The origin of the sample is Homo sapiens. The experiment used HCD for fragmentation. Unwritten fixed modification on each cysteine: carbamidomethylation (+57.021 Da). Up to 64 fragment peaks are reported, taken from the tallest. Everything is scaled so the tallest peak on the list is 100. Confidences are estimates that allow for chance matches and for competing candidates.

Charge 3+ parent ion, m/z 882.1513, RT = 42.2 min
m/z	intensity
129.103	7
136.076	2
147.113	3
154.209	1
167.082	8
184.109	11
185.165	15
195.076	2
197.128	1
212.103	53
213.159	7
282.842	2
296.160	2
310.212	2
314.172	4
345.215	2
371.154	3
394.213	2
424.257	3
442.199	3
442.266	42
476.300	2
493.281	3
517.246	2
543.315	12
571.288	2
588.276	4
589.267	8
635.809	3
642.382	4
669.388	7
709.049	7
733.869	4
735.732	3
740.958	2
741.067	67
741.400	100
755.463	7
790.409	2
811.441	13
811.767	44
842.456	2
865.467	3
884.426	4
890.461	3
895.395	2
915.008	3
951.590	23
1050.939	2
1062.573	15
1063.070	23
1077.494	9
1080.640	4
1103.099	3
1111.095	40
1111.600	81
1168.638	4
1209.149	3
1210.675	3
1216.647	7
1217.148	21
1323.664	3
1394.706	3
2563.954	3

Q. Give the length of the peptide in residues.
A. Its length is 24 residues.

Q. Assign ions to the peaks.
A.
* 147.113 = y1
* 345.215 = y3
* 442.266 = y4
* 543.315 = y5
* 642.382 = y6
* 755.463 = y7
* 951.590 = y9
* 476.300 = y9²⁺
* 1080.640 = y10
* 669.388 = y12²⁺
* 1062.573 = y19²⁺
* 1111.095 = y20²⁺
* 1216.647 = y22²⁺
* 213.159 = b2
* 310.212 = b3
* 424.257 = b4
* 129.103 = y1-H2O
* 185.165 = a2
* 296.160 = TPP internal
* 493.281 = PPQAV internal
* 136.076 = Imm-Y
* 1063.070 = y19²⁺ M+1
* 1111.600 = y20²⁺ M+1

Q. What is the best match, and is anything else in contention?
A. VLPNPPQAVNNYKEEPVIVTPPTK (confidence 99%)

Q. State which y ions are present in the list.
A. y1, y3, y4, y5, y6, y7, y9, y10, y12, y19, y20 and y22.